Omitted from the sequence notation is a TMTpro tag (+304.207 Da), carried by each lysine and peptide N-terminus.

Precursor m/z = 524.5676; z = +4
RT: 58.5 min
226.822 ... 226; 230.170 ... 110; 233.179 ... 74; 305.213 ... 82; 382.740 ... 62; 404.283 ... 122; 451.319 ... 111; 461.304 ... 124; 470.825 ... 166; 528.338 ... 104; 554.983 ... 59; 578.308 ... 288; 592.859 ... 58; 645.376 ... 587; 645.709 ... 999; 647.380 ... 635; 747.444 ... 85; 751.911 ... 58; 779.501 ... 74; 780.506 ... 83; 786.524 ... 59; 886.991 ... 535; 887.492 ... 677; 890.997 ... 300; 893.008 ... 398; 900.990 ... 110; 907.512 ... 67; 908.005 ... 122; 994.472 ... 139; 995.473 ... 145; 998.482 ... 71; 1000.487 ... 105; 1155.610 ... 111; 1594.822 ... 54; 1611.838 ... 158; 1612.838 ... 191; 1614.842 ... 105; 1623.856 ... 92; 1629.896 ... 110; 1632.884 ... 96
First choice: VGFRFEDGKK - almost certain, 99%
Molecular formula: C78[13C]21H158N18[15N]6O24
Mass error: +0.3 ppm
Matched intensity: 17%
Backbone bonds with an ion: 7 of 9
Marked peaks: 305.213 = whole tag; 382.740 = b_4²⁺; 404.283 = b_1; 451.319 = y_1; 461.304 = b_2; 470.825 = y_3²⁺; 528.338 = y_4²⁺; 578.308 = b_7²⁺; 592.859 = y_5²⁺; 747.444 = b_4-NH3; 1155.610 = b_7

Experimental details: Digestion enzyme: trypsin. Acquisition instrument: Orbitrap Fusion Lumos.